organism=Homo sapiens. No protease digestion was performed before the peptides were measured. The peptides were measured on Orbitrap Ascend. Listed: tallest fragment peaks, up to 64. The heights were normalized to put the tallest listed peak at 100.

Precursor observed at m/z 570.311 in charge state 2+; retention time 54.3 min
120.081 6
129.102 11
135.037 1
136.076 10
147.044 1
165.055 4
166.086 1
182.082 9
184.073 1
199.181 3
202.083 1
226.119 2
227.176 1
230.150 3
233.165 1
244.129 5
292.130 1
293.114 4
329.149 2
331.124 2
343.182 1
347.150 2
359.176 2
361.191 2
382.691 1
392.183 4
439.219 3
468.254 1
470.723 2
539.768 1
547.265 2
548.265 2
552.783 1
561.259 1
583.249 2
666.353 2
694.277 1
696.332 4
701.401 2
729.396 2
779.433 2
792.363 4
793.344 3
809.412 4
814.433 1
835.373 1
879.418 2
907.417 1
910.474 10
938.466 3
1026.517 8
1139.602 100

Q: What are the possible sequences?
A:
1. TKMLNIKEY: 99%

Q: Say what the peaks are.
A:
ion	m/z
y1	182.082
y3	439.219
y5	666.353
y6	779.433
y7	910.474
b2	230.150
b3	361.191
b6	701.401
y2-H2O	293.114
b3-H2O	343.182
Imm-Y	136.076

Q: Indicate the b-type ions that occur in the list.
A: b2, b3 and b6.

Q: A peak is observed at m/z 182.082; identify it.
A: The peak at m/z 182.082 belongs to y1, i.e. the last residue (Y), charge 1+.